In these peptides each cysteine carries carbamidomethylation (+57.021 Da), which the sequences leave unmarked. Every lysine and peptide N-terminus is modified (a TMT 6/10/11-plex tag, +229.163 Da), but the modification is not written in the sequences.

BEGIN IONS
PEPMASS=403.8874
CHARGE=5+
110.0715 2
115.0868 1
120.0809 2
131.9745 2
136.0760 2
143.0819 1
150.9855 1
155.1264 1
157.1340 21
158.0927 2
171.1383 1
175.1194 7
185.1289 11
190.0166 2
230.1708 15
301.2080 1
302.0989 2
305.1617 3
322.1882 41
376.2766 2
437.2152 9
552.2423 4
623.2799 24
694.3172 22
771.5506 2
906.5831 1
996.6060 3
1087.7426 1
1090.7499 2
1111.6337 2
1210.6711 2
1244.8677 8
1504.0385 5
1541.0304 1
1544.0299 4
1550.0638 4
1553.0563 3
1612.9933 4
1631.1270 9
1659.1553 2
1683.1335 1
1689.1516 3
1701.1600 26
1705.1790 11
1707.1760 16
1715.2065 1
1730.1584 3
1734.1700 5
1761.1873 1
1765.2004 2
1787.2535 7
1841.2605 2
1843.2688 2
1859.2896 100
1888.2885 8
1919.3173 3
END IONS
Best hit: ALKPGKKK, fairly high
Modifications: only the fixed ones
Formula: C80[13C]20H176N17[15N]5O19
Monoisotopic mass: 2014.4005 Da
Matched intensity: 7%
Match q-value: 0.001
Species: Homo sapiens
Observed mass: 2014.401 Da
Labelled peaks:
376.2766 y1
1244.8677 y5
1715.2065 y7
301.2080 b1
771.5506 b3
230.1708 intact tag

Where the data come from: The sample was sourced from Homo sapiens. Conditions of this sample: strain: iPSC line with NKX2-1 GFP and SFTPC tdTomato reporters; material: iPSC-derived alveolar epithelial type 2 cells; genotype: doxycycline-inducible KRAS G12D in AAVS1; extract: whole proteome; tmt mix: doxycycline vs vehicle. The protease here was trypsin. The spectra were recorded on Q Exactive HF-X. Multiply charged fragments may be listed at their singly charged m/z, since the data were charge-deconvoluted.